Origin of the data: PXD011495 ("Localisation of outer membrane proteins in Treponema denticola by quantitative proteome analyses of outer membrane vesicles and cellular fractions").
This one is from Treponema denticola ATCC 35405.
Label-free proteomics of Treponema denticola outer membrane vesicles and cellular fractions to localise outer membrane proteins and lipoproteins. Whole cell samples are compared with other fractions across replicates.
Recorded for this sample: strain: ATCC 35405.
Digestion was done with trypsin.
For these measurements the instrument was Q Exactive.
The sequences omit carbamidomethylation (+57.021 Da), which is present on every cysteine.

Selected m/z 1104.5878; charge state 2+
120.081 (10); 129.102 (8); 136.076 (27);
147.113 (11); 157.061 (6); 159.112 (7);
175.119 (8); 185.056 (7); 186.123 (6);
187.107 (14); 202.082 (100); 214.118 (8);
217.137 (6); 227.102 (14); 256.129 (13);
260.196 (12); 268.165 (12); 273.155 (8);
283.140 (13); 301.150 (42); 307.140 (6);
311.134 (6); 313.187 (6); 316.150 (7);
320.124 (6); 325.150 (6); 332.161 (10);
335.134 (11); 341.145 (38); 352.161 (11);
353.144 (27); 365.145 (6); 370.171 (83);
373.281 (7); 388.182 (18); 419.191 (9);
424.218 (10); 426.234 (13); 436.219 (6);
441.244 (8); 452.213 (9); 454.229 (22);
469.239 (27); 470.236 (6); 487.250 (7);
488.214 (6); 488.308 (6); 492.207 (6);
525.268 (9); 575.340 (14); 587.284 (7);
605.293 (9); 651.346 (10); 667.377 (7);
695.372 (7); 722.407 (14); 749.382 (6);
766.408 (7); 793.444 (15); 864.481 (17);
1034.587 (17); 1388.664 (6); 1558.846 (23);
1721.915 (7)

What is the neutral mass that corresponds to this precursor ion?
Neutral mass: 2207.161 Da; formula: (m/z − 1.00728) × 2.

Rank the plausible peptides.
SNVSVYPENIAGLAAFSDIIK
Conf.: strong

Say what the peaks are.
  147.113 y_1
  260.196 y_2
  373.281 y_3
  488.308 y_4
  575.340 y_5
  722.407 y_6
  793.444 y_7
  864.481 y_8
  1034.587 y_10
  1558.846 y_15
  1721.915 y_16
  202.082 b_2
  301.150 b_3
  388.182 b_4
  487.250 b_5
  129.102 y_1-H2O
  185.056 b_2-NH3
  283.140 b_3-H2O
  370.171 b_4-H2O
  469.239 b_5-H2O
  273.155 a_3
  159.112 int. VS-CO
  186.123 int. NV-CO
  187.107 int. VS
  214.118 int. NV
  227.102 int. PE
  313.187 int. AGLA
  316.150 int. SDI
  341.145 int. PEN
  454.229 int. PENI
  525.268 int. PENIA
  120.081 immonium F
  136.076 immonium Y

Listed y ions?
y1, y2, y3, y4, y5, y6, y7, y8, y10, y15 and y16.

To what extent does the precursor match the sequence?
Expected m/z 1104.5810; deviation +6.2 ppm.

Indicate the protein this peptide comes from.
SPFH domain/Band 7 family protein (TDE_0705, Q73PU1), residues 274 to 294.